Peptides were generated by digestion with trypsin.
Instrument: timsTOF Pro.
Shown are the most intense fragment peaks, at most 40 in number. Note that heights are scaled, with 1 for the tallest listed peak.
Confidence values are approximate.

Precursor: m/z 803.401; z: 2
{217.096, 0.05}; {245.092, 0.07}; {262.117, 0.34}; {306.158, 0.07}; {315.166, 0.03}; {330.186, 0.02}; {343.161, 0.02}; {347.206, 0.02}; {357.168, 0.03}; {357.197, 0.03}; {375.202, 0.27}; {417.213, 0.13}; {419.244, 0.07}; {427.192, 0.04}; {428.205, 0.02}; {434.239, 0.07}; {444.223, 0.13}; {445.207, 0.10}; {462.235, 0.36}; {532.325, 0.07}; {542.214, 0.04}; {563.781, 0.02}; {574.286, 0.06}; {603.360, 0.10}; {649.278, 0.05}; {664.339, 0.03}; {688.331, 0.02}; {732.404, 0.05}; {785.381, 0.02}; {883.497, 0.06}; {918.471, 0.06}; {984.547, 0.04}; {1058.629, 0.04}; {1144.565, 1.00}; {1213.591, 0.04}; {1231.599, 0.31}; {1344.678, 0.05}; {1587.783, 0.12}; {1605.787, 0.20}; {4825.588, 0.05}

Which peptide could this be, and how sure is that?
- FNLSPEDAEALIMR | confident, 99%

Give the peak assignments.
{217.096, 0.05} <n/a>; {245.092, 0.07} <b2-NH3>; {262.117, 0.34} <b2>; {306.158, 0.07} <y2>; {315.166, 0.03} <internal NLS>; {330.186, 0.02} <n/a>; {343.161, 0.02} <n/a>; {347.206, 0.02} <a3>; {357.168, 0.03} <n/a>; {357.197, 0.03} <b3-H2O>; {375.202, 0.27} <b3>; {417.213, 0.13} <n/a>; {419.244, 0.07} <y3>; {427.192, 0.04} <n/a>; {428.205, 0.02} <n/a>; {434.239, 0.07} <a4>; {444.223, 0.13} <b4-H2O>; {445.207, 0.10} <b4-NH3>; {462.235, 0.36} <b4>; {532.325, 0.07} <y4>; {542.214, 0.04} <n/a>; {563.781, 0.02} <y10-H2O^2>; {574.286, 0.06} <n/a>; {603.360, 0.10} <y5>; {649.278, 0.05} <n/a>; {664.339, 0.03} <y12-NH3^2>; {688.331, 0.02} <b6>; {732.404, 0.05} <y6>; {785.381, 0.02} <n/a>; {883.497, 0.06} <n/a>; {918.471, 0.06} <y8>; {984.547, 0.04} <n/a>; {1058.629, 0.04} <n/a>; {1144.565, 1.00} <y10>; {1213.591, 0.04} <y11-H2O>; {1231.599, 0.31} <y11>; {1344.678, 0.05} <y12>; {1587.783, 0.12} <n/a>; {1605.787, 0.20} <prec>; {4825.588, 0.05} <n/a>

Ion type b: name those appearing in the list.
b2, b3, b4 and b6.